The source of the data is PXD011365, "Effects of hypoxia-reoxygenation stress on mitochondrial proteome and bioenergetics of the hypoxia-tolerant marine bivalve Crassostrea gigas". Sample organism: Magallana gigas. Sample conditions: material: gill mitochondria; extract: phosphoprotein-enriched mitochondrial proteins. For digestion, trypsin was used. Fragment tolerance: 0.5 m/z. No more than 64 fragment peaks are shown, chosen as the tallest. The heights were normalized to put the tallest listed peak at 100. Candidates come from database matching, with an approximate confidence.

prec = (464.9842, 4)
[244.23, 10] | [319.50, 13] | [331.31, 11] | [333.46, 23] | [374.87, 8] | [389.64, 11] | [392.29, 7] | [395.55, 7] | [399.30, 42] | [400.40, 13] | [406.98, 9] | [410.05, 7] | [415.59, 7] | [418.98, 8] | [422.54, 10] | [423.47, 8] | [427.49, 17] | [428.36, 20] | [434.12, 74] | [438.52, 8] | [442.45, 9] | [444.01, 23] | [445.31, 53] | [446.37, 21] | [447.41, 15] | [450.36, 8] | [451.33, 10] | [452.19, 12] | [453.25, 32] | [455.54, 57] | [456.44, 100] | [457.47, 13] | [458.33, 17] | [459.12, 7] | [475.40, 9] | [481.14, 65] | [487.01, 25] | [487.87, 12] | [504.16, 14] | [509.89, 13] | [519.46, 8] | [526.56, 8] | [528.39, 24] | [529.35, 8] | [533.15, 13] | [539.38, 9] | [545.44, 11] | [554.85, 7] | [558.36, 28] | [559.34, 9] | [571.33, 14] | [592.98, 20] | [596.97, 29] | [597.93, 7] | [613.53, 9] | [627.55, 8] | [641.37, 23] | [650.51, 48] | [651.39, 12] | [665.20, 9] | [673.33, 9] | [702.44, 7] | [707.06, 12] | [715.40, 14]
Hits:
#1 RLEEHFKDEDLNSPK (0.99)
Modified residues: none | Calculated mass: 1855.9064 Da | Precursor mass error: +0.7 ppm | Cleavages seen: 8 of 14 | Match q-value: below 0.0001 | Measured neutral mass: 1855.908 Da
Ions assigned: y2 = 244.23, y3 = 331.31, y4 = 445.31, y5 = 558.36, y6 = 673.33, y10(2+) = 596.97, b3 = 399.30, b5(2+) = 333.46, b6(2+) = 406.98, b9(2+) = 592.98, b10(2+) = 650.51, b10(3+) = 434.12, b11(2+) = 707.06, b8-H2O(2+) = 519.46, b4 or b8(2+) = 528.39, b3 13C = 400.40, y4 13C = 446.37, y5 13C = 559.34